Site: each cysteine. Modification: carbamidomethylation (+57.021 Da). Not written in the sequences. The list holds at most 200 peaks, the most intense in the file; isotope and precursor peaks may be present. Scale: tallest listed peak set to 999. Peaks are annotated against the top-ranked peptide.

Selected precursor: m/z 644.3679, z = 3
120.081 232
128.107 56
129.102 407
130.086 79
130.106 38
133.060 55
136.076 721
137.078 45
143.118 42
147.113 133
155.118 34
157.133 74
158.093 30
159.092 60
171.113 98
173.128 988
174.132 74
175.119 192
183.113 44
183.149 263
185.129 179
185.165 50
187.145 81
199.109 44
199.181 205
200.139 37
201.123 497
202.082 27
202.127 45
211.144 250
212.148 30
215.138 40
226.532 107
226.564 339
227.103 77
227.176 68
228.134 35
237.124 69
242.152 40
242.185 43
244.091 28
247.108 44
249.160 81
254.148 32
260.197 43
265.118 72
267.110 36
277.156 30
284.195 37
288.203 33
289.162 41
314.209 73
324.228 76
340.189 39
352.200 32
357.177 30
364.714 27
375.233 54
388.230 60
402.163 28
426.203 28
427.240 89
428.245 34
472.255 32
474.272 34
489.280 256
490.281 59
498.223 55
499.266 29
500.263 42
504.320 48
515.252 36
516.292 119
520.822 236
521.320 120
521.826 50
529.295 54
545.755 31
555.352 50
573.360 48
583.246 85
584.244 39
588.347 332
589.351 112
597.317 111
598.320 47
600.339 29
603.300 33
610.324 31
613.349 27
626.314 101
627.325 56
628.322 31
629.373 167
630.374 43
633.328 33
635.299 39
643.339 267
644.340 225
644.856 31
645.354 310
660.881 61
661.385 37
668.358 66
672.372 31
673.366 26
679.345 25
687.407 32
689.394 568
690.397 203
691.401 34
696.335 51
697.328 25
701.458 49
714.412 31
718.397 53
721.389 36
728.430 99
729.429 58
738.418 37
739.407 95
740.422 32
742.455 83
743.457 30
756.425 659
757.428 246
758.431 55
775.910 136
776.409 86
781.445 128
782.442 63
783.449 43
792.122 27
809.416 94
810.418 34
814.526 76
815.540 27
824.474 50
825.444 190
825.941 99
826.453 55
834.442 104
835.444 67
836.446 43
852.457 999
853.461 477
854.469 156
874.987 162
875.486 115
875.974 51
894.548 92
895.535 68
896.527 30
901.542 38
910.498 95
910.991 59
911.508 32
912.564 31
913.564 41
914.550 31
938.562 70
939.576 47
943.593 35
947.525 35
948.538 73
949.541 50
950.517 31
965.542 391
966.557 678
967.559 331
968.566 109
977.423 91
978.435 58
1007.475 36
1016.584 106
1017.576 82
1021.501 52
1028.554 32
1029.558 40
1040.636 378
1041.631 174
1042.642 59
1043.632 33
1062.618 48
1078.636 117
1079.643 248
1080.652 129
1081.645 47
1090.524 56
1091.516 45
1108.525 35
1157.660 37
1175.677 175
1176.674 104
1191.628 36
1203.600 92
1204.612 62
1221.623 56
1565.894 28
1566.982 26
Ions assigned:
136.08 imm Y
137.08 imm Y M+1
157.13 int LA-CO
158.09 y(1)-NH3
173.13 int TV-CO
174.13 int TV-CO M+1
175.12 y(1)
183.11 int TV-H2O
183.15 int IP-CO
185.13 int LA
199.18 int LI-CO
200.14 int NI-CO
201.12 int TV
202.08 int NS
202.13 int TV M+1
211.14 int IP
212.15 int IP M+1
227.18 int LI
228.13 int NI
237.12 int YT-CO
242.19 b(2)
244.09 int EN
247.11 int YT-H2O
249.16 int IY-CO
265.12 int YT
277.16 int IY
288.20 y(2)
324.23 int IPL
357.18 int ENI
375.23 y(3)
402.16 int ASEN
427.24 b(8)^2+
472.26 y(4)-NH3
474.27 y(8)-H2O^2+
489.28 y(4)
490.28 y(4) M+1
529.30 b(5)
588.35 y(5)
589.35 y(5) M+1
613.35 b(11)-NH3^2+
626.31 b(6)-NH3
687.41 int PLIYTV
689.39 y(6)
690.40 y(6) M+1
691.40 y(6) M+2
728.43 a(7)
729.43 a(7) M+1
738.42 b(7)-H2O
756.43 b(7)
757.43 b(7) M+1
758.43 b(7) M+2
834.44 y(7)-H2O
835.44 y(7)-H2O M+1
836.45 y(7)-H2O M+2
852.46 y(7)
853.46 y(7) M+1
854.47 y(7) M+2
938.56 a(9)
947.53 y(8)-H2O
965.54 y(8)
966.56 b(9)
967.56 b(9) M+1
968.57 b(9) M+2
1062.62 b(10)-NH3
1079.64 b(10)
1080.65 b(10) M+1
1157.66 y(10)-H2O
1175.68 y(10)
1176.67 y(10) M+1
Proposed sequence: KLASENIPLIYTVNSLR (35%); else KIASENLPLIYTVNSLR (30%); else KLASENLPLIYTVNSLR (30%)

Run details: The sample comes from Fervidobacterium pennivorans DSM 9078. Recorded for this sample: strain: DSM 9078; genome: CP003260. Protein cleavage by trypsin. The instrument in this experiment was Orbitrap Exploris 480.